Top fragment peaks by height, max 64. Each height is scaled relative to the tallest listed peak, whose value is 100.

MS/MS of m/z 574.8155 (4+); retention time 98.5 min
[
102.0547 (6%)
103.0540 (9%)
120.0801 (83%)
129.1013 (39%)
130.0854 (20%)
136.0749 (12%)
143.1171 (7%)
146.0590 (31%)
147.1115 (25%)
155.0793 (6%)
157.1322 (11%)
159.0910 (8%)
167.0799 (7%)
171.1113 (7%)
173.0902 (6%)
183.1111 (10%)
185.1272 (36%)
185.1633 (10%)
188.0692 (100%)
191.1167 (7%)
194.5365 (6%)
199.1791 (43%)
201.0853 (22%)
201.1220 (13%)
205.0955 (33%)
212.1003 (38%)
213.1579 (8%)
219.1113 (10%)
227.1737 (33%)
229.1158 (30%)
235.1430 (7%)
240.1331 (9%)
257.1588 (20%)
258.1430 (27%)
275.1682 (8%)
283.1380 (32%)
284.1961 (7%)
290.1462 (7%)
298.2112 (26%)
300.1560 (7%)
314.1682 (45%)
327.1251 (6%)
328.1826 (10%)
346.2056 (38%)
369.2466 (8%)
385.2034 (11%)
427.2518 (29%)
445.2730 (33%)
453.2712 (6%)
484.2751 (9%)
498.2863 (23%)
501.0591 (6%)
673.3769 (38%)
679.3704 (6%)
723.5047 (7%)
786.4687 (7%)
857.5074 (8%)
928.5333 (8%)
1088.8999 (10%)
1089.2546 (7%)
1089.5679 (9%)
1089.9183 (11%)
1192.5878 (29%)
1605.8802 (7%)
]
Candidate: ILAELAVNDPNAFAALVEVAQK 0.99
Mods: none; Elemental formula: C104H170N26O32; Monoisotopic mass: 2295.2474 Da; Precursor mass error: -6.3 ppm; Explained intensity: 51%; Cleavages seen: 12 of 21; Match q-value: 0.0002; Source protein: Large ribosomal subunit protein bL20 (rplT, O88058); Taxon: Streptomyces coelicolor; Measured neutral mass: 2295.233 Da
Fragment assignments: 147.1115: y1; 275.1682: y2; 346.2056: y3; 445.2730: y4; 673.3769: y6; 786.4687: y7; 857.5074: y8; 928.5333: y9; 679.3704: y13^2; 227.1737: b2; 298.2112: b3; 427.2518: b4; 129.1013: y1-H2O; 130.0854: y1-NH3; 257.1588: y2-H2O; 258.1430: y2-NH3; 199.1791: a2; 283.1380: int PNA; 284.1961: int LAV; 290.1462: int AFA; 314.1682: int LAE; 327.1251: int NDP; 328.1826: int VEV; 385.2034: int AELA; 102.0547: imm. E; 120.0801: imm. F

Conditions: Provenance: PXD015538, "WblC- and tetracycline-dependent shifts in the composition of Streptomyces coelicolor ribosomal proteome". This sample is of Streptomyces coelicolor A3(2) origin. Sample conditions: strain: A3(2); material: 70S ribosome fraction; genotype: wild type; treatment: untreated. Digestion protease: trypsin. Instrument and fragmentation method: Q Exactive, HCD.